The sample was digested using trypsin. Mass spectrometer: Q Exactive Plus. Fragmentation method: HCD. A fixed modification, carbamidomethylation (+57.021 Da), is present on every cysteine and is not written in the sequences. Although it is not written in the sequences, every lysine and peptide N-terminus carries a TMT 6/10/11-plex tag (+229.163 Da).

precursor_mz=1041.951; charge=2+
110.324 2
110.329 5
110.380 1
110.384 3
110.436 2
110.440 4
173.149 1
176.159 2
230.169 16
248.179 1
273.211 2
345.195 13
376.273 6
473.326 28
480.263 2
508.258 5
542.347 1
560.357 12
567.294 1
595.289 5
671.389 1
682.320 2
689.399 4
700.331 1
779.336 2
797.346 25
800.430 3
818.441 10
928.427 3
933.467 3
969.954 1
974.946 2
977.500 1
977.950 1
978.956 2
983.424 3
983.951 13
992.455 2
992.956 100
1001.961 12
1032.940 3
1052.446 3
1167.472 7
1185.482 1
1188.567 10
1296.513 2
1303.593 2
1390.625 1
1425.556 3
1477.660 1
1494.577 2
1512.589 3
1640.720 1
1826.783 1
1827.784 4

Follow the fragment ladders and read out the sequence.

The precursor, m/z 1041.951 with charge state 2+, has neutral mass 2081.887 Da.

y ions in order from the C-terminus, measured from water plus a proton (19.018):
y1 376.273: +357.255 = K(+229.16)
y2 473.326: +97.053 = P
y3 560.357: +87.031 = S
y4 689.399: +129.042 = E
y5 818.441: +129.042 = E
y6 933.467: +115.026 = D
MH+ - last y ion: 1149.43 = an unassigned stretch

b ladder (N-terminus first), start = proton (1.007):
b1 345.195: +344.188 = D with the terminal +229.16
b2 508.258: +163.063 = Y
b3 595.289: +87.031 = S
b4 682.320: +87.031 = S
b5 797.346: +115.026 = D
b6 983.424: +186.078 = W

Joining the ladders at b 983.424 and y 933.467: 167.01 = S(+79.97)

The spectrum matches DYSSDWS[Phospho]DEESPK, whose calculated mass is 2081.887 Da.

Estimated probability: 0.99
Peak annotations: 376.27 is y1 +K, 473.33 is y2 +P, 560.36 is y3 +S, 689.40 is y4 +E, 818.44 is y5 +E, 933.47 is y6 +D, 345.20 is b1 +D, 508.26 is b2 +Y, 595.29 is b3 +S, 682.32 is b4 +S, 797.35 is b5 +D, 983.42 is b6 +W, 542.35 is y3-H2O, 671.39 is y4-H2O, 800.43 is y5-H2O, 1188.57 is y8-H3PO4, 1303.59 is y9-H3PO4, 1390.63 is y10-H3PO4, 1477.66 is y11-H3PO4, 1640.72 is y12-H3PO4, 779.34 is b5-H2O, 1052.45 is b7-H3PO4, 1167.47 is b8-H3PO4, 1296.51 is b9-H3PO4, 1425.56 is b10-H3PO4, 1512.59 is b11-H3PO4, 480.26 is a2, 567.29 is a3, 992.96 is prec-H3PO4 2+, 1032.94 is prec-H2O 2+, 230.17 is cleaved tag